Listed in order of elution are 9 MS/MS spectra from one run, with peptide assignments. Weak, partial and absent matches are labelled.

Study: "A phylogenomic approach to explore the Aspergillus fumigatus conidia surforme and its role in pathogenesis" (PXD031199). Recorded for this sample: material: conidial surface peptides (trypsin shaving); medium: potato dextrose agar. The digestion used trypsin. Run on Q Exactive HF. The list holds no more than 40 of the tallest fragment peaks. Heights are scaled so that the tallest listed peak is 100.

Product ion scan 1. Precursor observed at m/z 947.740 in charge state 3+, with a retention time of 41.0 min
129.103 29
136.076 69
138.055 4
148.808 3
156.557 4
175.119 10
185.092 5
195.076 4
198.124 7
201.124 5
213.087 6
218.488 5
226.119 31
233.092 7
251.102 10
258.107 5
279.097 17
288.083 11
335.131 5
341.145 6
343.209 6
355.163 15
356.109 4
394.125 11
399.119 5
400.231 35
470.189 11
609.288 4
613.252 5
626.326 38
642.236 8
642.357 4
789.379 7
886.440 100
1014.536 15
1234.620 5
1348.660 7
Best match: YDDPQEDGDITEDNGYKPYPEGPAR (confidence 0.90)
Matched intensity: 82%
Protein: Glutamate carboxypeptidase, putative (AFUA_1G03740, Q4WK46)
Order not fixed by the main ion series: Y1-D2, P4-D13, G15-Y16, P18-Y19, P20-E21, P23-A24
Ions assigned: 886.440 -> y8, 136.076 -> imm. Y, 626.326 -> y6, 400.231 -> y4, 226.119 -> internal PQ, 279.097 -> b2, 355.163 -> internal PQE, 1014.536 -> y9, 394.125 -> b3, 288.083 -> internal DGD, 470.189 -> internal DPQE, 251.102 -> a2, 175.119 -> y1, 642.236 -> internal PQEDGD, 198.124 -> internal PQ-28, 1348.660 -> y12, 343.209 -> y3, 341.145 -> internal DPQ, 213.087 -> internal DP, 185.092 -> internal DP-28, 1234.620 -> y11, 258.107 -> internal QE

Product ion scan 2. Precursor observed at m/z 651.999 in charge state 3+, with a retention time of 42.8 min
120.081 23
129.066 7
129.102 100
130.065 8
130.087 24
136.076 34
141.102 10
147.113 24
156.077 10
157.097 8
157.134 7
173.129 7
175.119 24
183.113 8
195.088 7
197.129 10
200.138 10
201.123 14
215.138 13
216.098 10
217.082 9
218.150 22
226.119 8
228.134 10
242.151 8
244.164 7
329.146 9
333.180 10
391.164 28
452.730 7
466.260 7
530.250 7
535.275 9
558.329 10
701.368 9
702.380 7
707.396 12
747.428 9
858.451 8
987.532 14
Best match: (+27.99)-KGDATNLDHVQVLTTDAK (confidence 0.25); alternatively K(+27.99)GDATNLDHVQVLTTDAK (confidence 0.10); alternatively something unlisted (confidence 0.65)
The fragments leave the site open.
Ions assigned for the first candidate: 129.102 -> a1, 130.087 -> y1-17, 147.113 -> y1, 218.150 -> y2, 201.123 -> y2-17, 215.138 -> internal LT, 200.138 -> y2-18, 197.129 -> internal LT-18, 333.180 -> y3, 228.134 -> internal NL, 216.098 -> internal TN, 329.146 -> b3, 535.275 -> y5, 701.368 -> b13-18(2+), 217.082 -> internal TD, 747.428 -> y7, 858.451 -> y8-17, 157.097 -> b1

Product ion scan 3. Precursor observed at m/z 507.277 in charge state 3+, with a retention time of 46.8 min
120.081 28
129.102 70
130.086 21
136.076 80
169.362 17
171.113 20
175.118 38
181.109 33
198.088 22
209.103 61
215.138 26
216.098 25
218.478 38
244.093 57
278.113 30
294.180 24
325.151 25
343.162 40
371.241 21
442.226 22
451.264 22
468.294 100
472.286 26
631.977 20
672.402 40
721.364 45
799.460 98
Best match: (+27.99)-NTVVAHAPPHPPVR (confidence 0.75); alternatively NT(+27.99)VVAHAPPHPPVR (confidence 0.10); alternatively something unlisted (confidence 0.15)
The fragments leave the site open.
Protein: GPI anchored protein, putative (AFUA_4G09600, Q4WPK6)
Ions assigned for the first candidate: 468.294 -> y4, 799.460 -> y7, 209.103 -> internal AH, 244.093 -> b2, 721.364 -> b7, 343.162 -> b3, 175.118 -> y1, 181.109 -> internal AH-28, 325.151 -> b3-18, 216.098 -> a2, 294.180 -> internal PPV, 442.226 -> b4, 451.264 -> y4-17, 371.241 -> y3, 171.113 -> internal VA

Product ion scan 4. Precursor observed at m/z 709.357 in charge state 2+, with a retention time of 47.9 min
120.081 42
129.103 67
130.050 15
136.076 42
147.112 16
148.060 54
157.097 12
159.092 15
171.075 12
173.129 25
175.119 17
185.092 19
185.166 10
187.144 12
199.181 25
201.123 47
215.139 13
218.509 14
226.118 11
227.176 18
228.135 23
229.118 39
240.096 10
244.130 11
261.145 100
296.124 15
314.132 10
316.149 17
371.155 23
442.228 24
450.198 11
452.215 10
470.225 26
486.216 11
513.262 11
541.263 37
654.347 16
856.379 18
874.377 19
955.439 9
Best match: VESTSPSEGVAIIE (confidence 0.90)
Matched intensity: 48%
Order not fixed by the main ion series: V1-E2, T4-G9, V10-I12
Ions assigned: 261.145 -> y2, 148.060 -> y1, 201.123 -> a2, 229.118 -> b2, 541.263 -> internal PSEGVA, 470.225 -> internal PSEGV, 371.155 -> internal PSEG, 228.135 -> internal GVA, 874.377 -> b9, 316.149 -> b3, 296.124 -> internal PSE-18, 130.050 -> y1-18, 486.216 -> b5-18, 314.132 -> internal PSE, 955.439 -> b10-18

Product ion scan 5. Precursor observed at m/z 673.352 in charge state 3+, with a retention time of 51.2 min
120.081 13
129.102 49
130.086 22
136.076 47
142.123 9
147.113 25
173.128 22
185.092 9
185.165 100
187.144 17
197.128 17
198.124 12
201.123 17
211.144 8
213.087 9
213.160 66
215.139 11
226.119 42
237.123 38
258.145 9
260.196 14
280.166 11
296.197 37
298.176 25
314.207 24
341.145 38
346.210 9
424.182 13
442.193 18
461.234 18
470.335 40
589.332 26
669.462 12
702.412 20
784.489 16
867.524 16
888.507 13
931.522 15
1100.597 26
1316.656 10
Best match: LVTYPQDTPDSVIKDAQK (confidence 0.99)
Matched intensity: 71%
Order not fixed by the main ion series: L1-V2, Y4-T8, P9-D10, S11-V12, A16-Q17
Ions assigned: 185.165 -> a2, 213.160 -> b2, 129.102 -> y1-18, 136.076 -> imm. Y, 226.119 -> internal PQ, 341.145 -> internal PQD, 296.197 -> b3-18, 589.332 -> y5, 1100.597 -> y10, 147.113 -> y1, 314.207 -> b3, 173.128 -> internal VT-28, 130.086 -> y1-17, 702.412 -> y6, 461.234 -> y4, 442.193 -> internal PQDT, 201.123 -> internal VT, 888.507 -> y8, 198.124 -> internal PQ-28, 1316.656 -> b12, 258.145 -> y2-17, 346.210 -> y3, 213.087 -> internal PD, 185.092 -> internal PD-28

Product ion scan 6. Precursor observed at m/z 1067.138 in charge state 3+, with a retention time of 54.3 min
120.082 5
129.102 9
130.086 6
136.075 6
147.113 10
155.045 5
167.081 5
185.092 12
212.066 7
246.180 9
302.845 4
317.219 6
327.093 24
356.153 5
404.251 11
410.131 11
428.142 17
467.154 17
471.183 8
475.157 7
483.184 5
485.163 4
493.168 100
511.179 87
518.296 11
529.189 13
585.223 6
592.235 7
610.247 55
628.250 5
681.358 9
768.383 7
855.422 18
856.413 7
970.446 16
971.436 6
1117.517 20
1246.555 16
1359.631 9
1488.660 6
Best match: GD(-18.01)GDTTVIGGPSGNDGGNSAEIEFDSSYNSAVK (confidence 0.75); alternatively GDGD(-18.01)TTVIGGPSGNDGGNSAEIEFDSSYNSAVK (confidence 0.10); alternatively something unlisted (confidence 0.15)
The fragments leave the site open.
Protein: GPI anchored protein, putative (AFUA_4G09600, Q4WPK6)
Ions assigned for the first candidate: 511.179 -> b6-18, 610.247 -> b7-18, 327.093 -> b4, 1117.517 -> y10, 855.422 -> y8, 428.142 -> b5, 1246.555 -> y11, 970.446 -> y9, 529.189 -> b6, 185.092 -> internal PS, 404.251 -> y4, 518.296 -> y5, 410.131 -> b5-18, 147.113 -> y1, 1359.631 -> y12, 246.180 -> y2, 129.102 -> y1-18, 681.358 -> y6, 471.183 -> internal PSGND, 768.383 -> y7, 212.066 -> b3, 130.086 -> y1-17, 136.075 -> imm. Y, 317.219 -> y3, 120.082 -> imm. F, 356.153 -> internal PSGN, 167.081 -> internal PS-18, 155.045 -> b2, 628.250 -> b7

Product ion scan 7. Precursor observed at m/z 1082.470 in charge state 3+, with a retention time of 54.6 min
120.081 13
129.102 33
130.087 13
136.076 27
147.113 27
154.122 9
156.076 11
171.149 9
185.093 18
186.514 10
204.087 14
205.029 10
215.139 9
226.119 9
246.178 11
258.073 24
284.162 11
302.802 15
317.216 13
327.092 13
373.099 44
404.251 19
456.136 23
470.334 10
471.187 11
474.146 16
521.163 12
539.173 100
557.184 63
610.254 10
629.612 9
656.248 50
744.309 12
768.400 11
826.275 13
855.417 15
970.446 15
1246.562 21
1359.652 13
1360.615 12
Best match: (+27.99)-GDGDTTVIGGPSGNDGGNSAEIEFDSSYNSAVK (confidence 0.40); alternatively something unlisted (confidence 0.60)
Ions assigned: 557.184 -> b6-18, 656.248 -> b7-18, 373.099 -> b4, 129.102 -> y1-18, 136.076 -> imm. Y, 147.113 -> y1, 258.073 -> b3, 456.136 -> b5-18, 1246.562 -> y11, 404.251 -> y4, 185.093 -> internal PS, 474.146 -> b5, 970.446 -> y9, 855.417 -> y8, 120.081 -> imm. F, 130.087 -> y1-17, 1359.652 -> y12, 317.216 -> y3, 768.400 -> y7, 471.187 -> internal PSGND, 246.178 -> y2

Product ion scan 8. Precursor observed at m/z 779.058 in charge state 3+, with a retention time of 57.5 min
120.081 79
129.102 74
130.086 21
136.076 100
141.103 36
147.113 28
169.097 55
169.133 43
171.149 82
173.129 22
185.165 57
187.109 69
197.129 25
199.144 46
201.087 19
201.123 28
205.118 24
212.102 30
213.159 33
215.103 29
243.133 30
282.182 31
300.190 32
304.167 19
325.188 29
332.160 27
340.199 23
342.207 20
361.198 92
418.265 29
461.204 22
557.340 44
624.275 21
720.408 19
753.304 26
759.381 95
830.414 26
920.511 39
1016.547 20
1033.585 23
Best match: VIETDSGAFSLGVQTAPVSDWR (confidence 0.60); alternatively something unlisted (confidence 0.40)
Ions assigned: 759.381 -> y6, 361.198 -> y2, 120.081 -> imm. F, 185.165 -> a2, 213.159 -> b2, 830.414 -> y7

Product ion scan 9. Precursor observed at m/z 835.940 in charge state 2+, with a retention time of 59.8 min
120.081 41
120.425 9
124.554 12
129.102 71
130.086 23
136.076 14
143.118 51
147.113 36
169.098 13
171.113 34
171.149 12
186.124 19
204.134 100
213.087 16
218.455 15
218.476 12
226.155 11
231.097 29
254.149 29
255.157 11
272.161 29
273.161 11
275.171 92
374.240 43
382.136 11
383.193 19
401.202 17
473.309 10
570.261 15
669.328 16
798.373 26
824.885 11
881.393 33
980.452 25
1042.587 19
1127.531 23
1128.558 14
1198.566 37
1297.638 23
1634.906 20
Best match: GITEVEHDVFAVVAGK (confidence 0.99)
Matched intensity: 77%
Order not fixed by the main ion series: G1-I2, V5-D8
Ions assigned: 204.134 -> y2, 275.171 -> y3, 129.102 -> y1-18, 143.118 -> a2, 374.240 -> y4, 120.081 -> imm. F, 1198.566 -> b11, 147.113 -> y1, 171.113 -> b2, 881.393 -> b8, 272.161 -> b3, 254.149 -> b3-18, 231.097 -> internal TE, 980.452 -> b9, 130.086 -> y1-17, 1127.531 -> b10, 1297.638 -> b12, 186.124 -> y2-18, 383.193 -> b4-18, 401.202 -> b4, 213.087 -> internal TE-18, 382.136 -> internal EHD, 473.309 -> y5